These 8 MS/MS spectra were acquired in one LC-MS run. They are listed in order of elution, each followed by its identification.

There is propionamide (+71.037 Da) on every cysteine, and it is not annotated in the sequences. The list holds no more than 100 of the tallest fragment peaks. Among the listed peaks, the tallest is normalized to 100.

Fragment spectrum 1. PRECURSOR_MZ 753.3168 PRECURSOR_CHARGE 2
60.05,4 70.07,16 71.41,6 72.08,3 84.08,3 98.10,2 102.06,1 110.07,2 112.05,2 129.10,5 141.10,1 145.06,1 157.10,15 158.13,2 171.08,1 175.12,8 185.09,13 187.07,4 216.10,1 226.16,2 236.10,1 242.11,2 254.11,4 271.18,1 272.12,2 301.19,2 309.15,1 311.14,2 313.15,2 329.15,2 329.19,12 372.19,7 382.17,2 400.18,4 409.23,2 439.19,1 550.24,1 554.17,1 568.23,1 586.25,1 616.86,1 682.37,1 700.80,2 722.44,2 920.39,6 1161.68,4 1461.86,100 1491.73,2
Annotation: 175.12 -> y1 +R, 329.19 -> y3 +GP, 920.39 -> y9, 185.09 -> b2 +SP, 272.12 -> b3 +S, 329.15 -> b4 +G, 400.18 -> b5 +A, 586.25 -> b7 +GE, 700.80 -> y15-H2O^2, 254.11 -> b3-H2O, 311.14 -> b4-H2O, 382.17 -> b5-H2O, 439.19 -> b6-H2O, 568.23 -> b7-H2O, 60.05 -> a1, 157.10 -> a2, 372.19 -> a5, 216.10 -> int. SGA, 242.11 -> int. PSG, 313.15 -> int. PSGA, 70.07 -> P immonium, 102.06 -> E immonium
Likeliest peptide: SPSGAGEGASCSDGPR 90%
Modified residues: only the fixed ones
Molecular formula: C57H92N20O26S
Theoretical neutral mass: 1504.6212 Da
Precursor error: -1.5 ppm

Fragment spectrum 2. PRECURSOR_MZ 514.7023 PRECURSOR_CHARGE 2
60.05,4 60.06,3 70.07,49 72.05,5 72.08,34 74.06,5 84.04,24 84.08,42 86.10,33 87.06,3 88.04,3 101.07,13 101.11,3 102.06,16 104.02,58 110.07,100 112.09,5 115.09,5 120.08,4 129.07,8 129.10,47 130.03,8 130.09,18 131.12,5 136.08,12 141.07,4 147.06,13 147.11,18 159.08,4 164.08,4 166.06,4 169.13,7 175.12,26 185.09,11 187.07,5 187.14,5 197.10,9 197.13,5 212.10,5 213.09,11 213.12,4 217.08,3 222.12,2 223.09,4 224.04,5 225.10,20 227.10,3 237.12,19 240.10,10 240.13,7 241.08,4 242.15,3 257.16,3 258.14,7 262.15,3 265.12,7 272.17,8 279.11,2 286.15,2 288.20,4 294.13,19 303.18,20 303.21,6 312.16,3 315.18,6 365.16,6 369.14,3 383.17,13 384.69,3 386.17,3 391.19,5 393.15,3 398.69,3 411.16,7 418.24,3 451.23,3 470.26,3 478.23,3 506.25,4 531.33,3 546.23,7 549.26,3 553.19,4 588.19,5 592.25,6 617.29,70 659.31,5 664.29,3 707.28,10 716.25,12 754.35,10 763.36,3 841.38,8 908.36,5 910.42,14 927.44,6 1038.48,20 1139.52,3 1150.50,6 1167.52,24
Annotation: 175.12 -> y1 +R, 303.18 -> y2 +Q, 592.25 -> y4 +CD, 707.28 -> y5 +D, 286.15 -> y2-NH3, 147.06 -> a1, 294.13 -> a2, 84.04 -> Q-NH3 immonium, 88.04 -> D immonium, 101.07 -> Q immonium, 112.09 -> R-NH3 immonium, 120.08 -> F immonium
Likeliest peptide: CFDCDQR 90%
Modified residues: only the fixed ones
Molecular formula: C40H61N13O15S2
Theoretical neutral mass: 1027.3852 Da
Precursor error: +4.8 ppm

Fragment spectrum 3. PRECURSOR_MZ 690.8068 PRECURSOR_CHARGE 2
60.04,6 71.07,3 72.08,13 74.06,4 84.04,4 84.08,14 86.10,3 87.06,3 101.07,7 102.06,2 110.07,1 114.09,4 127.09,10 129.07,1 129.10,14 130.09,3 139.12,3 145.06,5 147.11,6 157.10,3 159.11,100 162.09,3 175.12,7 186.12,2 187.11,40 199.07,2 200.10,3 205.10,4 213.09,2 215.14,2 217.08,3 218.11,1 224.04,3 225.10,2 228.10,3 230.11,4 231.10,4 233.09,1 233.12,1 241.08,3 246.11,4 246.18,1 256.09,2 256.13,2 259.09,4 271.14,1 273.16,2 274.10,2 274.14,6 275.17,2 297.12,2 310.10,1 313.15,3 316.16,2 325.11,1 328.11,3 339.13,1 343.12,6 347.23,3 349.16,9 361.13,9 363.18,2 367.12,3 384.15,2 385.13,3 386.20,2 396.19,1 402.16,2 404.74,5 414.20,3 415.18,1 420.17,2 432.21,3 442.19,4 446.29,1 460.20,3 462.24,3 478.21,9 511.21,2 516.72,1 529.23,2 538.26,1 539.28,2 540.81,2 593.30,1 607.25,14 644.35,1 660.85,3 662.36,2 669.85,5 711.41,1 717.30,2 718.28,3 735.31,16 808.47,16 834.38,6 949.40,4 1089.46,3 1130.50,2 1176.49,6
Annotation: 175.12 -> y1 +R, 349.16 -> y2 +C, 478.21 -> y3 +E, 607.25 -> y4 +E, 735.31 -> y5 +Q, 834.38 -> y6 +V, 949.40 -> y7 +D, 187.11 -> b2 +SV, 274.14 -> b3 +S, 432.21 -> b5 +GT, 460.20 -> y3-H2O, 717.30 -> y5-H2O, 718.28 -> y5-NH3, 516.72 -> y8-H2O^2, 1089.46 -> y9-H2O, 1176.49 -> y10-H2O, 256.13 -> b3-H2O, 313.15 -> b4-H2O, 414.20 -> b5-H2O, 529.23 -> b6-H2O, 60.04 -> a1, 159.11 -> a2, 145.06 -> int. SG, 199.07 -> int. TD-H2O, 217.08 -> int. TD, 228.10 -> int. SGT-H2O, 231.10 -> int. EE-CO, 241.08 -> int. EE-H2O, 246.11 -> int. SGT, 256.09 -> int. GTD-H2O, 259.09 -> int. EE, 274.10 -> int. GTD, 361.13 -> int. SGTD, 72.08 -> V immonium, 74.06 -> T immonium, 84.04 -> E-H2O immonium, 101.07 -> Q immonium, 102.06 -> E immonium
Likeliest peptide: SVSGTDVQEECR 99%
Modified residues: only the fixed ones
Molecular formula: C53H89N17O24S
Theoretical neutral mass: 1379.5987 Da
Precursor error: +0.2 ppm

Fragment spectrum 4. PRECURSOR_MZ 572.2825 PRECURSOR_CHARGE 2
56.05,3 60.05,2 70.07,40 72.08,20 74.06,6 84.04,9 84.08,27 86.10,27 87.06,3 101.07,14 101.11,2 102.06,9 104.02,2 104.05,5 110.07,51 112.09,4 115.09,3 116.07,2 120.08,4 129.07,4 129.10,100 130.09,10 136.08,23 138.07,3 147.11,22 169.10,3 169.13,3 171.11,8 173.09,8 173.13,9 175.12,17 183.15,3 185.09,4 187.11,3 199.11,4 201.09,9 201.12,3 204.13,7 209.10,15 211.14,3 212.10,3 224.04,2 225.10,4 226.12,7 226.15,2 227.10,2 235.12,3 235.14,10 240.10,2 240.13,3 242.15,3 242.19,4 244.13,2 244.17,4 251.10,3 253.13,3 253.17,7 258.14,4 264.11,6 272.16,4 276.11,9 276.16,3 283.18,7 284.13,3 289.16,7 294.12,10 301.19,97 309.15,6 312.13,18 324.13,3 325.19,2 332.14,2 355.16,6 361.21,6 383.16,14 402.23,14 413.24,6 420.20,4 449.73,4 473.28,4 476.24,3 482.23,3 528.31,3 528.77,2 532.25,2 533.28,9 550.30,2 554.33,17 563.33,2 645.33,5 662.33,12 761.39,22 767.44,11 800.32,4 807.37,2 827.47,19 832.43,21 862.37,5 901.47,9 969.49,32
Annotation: 175.12 -> y1 +R, 420.20 -> y3 +AC, 533.28 -> y4 +L, 662.33 -> y5 +E, 761.39 -> y6 +V, 832.43 -> y7 +A, 969.49 -> y8 +H, 528.77 -> y9^2 +S, 312.13 -> b3 +SSH, 383.16 -> b4 +A, 482.23 -> b5 +V, 332.14 -> y2-NH3, 476.24 -> y8-H2O^2, 294.12 -> b3-H2O, 60.05 -> a1, 413.24 -> int. AVEL, 72.08 -> V immonium, 84.04 -> E-H2O immonium, 86.10 -> L/I immonium, 102.06 -> E immonium, 110.07 -> H immonium, 112.09 -> R-NH3 immonium
Likeliest peptide: SSHAVELACR 99%
Modified residues: only the fixed ones
Molecular formula: C46H78N16O16S
Theoretical neutral mass: 1142.5502 Da
Precursor error: +0.2 ppm

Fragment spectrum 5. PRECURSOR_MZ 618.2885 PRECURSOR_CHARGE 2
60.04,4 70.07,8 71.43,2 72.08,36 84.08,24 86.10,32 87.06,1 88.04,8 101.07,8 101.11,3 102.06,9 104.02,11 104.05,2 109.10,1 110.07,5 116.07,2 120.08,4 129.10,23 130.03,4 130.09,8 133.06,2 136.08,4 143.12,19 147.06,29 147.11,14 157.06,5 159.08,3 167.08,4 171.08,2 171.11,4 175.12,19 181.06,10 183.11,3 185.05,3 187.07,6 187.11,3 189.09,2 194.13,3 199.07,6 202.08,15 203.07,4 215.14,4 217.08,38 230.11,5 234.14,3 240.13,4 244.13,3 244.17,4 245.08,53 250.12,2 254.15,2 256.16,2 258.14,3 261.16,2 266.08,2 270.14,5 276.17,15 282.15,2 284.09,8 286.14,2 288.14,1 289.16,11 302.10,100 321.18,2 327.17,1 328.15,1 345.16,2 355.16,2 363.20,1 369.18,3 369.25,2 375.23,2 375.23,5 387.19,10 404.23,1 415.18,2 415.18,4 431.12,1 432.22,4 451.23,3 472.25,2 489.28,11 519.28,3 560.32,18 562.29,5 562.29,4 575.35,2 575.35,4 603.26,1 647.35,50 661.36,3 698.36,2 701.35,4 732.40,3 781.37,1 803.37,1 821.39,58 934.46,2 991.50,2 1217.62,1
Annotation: 175.12 -> y1 +R, 276.17 -> y2 +T, 375.23 -> y3 +V, 489.28 -> y4 +N, 560.32 -> y5 +A, 647.35 -> y6 +S, 821.39 -> y7 +C, 991.50 -> y9 +GL, 245.08 -> b2 +DE, 302.10 -> b3 +G, 415.18 -> b4 +L, 472.25 -> y4-NH3, 803.37 -> y7-H2O, 284.09 -> b3-H2O, 88.04 -> a1, 217.08 -> a2, 387.19 -> a4, 143.12 -> int. GL-CO, 159.08 -> int. SA, 171.11 -> int. GL, 187.07 -> int. EG, 288.14 -> int. LC, 345.16 -> int. GLC, 60.04 -> S immonium, 72.08 -> V immonium, 86.10 -> L/I immonium, 87.06 -> N immonium, 102.06 -> E immonium
Likeliest peptide: DEGLCSANVTR 99%
Modified residues: only the fixed ones
Molecular formula: C48H82N16O20S
Theoretical neutral mass: 1234.5612 Da
Precursor error: +1.0 ppm

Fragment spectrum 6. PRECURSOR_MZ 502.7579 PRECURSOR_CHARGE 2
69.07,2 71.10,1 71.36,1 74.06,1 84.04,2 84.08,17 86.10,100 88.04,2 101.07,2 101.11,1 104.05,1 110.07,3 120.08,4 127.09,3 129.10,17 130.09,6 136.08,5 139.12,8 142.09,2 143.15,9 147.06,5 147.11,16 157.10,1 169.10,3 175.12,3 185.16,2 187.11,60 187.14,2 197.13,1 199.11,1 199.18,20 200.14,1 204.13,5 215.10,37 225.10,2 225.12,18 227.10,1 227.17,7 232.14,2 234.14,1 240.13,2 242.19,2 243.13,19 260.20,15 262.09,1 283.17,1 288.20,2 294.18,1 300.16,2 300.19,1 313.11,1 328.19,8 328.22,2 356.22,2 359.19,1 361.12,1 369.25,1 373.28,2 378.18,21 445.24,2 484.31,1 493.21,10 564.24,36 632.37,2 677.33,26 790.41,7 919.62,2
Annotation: 147.11 -> y1 +K, 204.13 -> y2 +G, 378.18 -> y3 +C, 493.21 -> y4 +D, 564.24 -> y5 +A, 677.33 -> y6 +I, 790.41 -> y7 +I, 445.24 -> y8^2 +V, 215.10 -> b2 +DV, 328.19 -> b3 +I, 129.10 -> y1-H2O, 130.09 -> y1-NH3, 88.04 -> a1, 187.11 -> a2, 300.19 -> a3, 199.18 -> int. II-CO, 227.17 -> int. II, 300.16 -> int. IAD, 361.12 -> int. ADC, 84.08 -> K-NH3 immonium, 86.10 -> L/I immonium, 101.11 -> K immonium
Likeliest peptide: DVIIADCGK 99%
Modified residues: only the fixed ones
Molecular formula: C42H73N11O15S
Theoretical neutral mass: 1003.5008 Da
Precursor error: +0.4 ppm

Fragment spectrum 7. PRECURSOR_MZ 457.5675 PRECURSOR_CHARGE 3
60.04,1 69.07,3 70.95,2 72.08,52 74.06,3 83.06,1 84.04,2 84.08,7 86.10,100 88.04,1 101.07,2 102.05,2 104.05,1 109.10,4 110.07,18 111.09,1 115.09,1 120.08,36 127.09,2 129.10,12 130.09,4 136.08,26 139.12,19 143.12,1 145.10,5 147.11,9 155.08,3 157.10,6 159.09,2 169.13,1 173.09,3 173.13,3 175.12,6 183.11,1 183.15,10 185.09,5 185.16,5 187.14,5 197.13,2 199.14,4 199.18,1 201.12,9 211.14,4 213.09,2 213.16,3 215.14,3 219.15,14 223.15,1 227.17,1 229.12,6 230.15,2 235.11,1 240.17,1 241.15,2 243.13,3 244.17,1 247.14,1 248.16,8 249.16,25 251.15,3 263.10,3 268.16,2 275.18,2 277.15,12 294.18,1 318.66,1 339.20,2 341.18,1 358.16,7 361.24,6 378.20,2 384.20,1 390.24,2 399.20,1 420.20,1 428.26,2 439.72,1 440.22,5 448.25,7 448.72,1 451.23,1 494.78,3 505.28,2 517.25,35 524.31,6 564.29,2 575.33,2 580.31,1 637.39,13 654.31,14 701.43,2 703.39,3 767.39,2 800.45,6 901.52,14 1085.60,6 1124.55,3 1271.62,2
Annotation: 175.12 -> y1 +R, 420.20 -> y3 +AC, 517.25 -> y4 +P, 654.31 -> y5 +H, 767.39 -> y6 +L, 384.20 -> y6^2, 448.72 -> y7^2 +E, 1124.55 -> y9 +DL, 1271.62 -> y10 +F, 247.14 -> b2 +VF, 439.72 -> y7-H2O^2, 219.15 -> a2, 201.12 -> int. DL-CO, 215.14 -> int. LE-CO, 223.15 -> int. LH-CO, 229.12 -> int. DL, 235.11 -> int. FD-CO, 243.13 -> int. LE, 251.15 -> int. LH, 263.10 -> int. FD, 358.16 -> int. DLE, 72.08 -> V immonium, 84.04 -> E-H2O immonium, 86.10 -> L/I immonium, 88.04 -> D immonium, 102.05 -> E immonium, 110.07 -> H immonium, 120.08 -> F immonium
Likeliest peptide: VFDLELHPACR 99%
Modified residues: only the fixed ones
Molecular formula: C61H95N17O17S
Theoretical neutral mass: 1369.6813 Da
Precursor error: -0.4 ppm

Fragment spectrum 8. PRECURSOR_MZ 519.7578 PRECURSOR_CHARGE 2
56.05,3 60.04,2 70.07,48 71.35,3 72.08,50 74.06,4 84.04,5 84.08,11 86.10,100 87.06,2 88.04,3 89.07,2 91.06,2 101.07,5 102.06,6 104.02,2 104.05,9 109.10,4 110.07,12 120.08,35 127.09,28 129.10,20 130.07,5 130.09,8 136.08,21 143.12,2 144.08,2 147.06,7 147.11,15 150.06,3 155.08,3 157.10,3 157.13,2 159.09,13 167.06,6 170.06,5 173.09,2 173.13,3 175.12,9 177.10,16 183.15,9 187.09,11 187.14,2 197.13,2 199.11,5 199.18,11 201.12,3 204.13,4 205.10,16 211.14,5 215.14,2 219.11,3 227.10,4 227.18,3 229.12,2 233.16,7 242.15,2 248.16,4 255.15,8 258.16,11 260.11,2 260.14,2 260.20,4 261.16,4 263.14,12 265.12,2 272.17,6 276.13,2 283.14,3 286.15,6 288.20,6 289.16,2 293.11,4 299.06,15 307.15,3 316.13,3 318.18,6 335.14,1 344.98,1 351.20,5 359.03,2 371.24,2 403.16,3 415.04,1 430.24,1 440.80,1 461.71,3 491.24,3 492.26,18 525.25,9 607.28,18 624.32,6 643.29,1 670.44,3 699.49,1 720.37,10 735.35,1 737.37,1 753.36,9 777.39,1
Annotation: 147.11 -> y1 +K, 204.13 -> y2 +G, 351.20 -> y3 +F, 525.25 -> y4 +C, 624.32 -> y5 +V, 753.36 -> y6 +E, 286.15 -> b2 +VW, 129.10 -> y1-H2O, 130.09 -> y1-NH3, 735.35 -> y6-H2O, 461.71 -> y7-NH3^2, 258.16 -> a2, 403.16 -> int. EVC, 72.08 -> V immonium, 84.04 -> E-H2O immonium, 84.08 -> K-NH3 immonium, 102.06 -> E immonium, 120.08 -> F immonium, 159.09 -> W immonium
Likeliest peptide: VWEVCFGK 99%
Modified residues: only the fixed ones
Molecular formula: C49H71N11O12S
Theoretical neutral mass: 1037.5004 Da
Precursor error: +0.6 ppm

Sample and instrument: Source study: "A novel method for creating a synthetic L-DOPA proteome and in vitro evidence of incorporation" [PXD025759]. The sample comes from Homo sapiens. Sample conditions: strain: SH-SY5Y; material: cell lysate tryptic digest (pooled, untreated cells); treatment: none (unconverted control digest); dose: none. The protease used was trypsin. Acquisition was done on Q Exactive.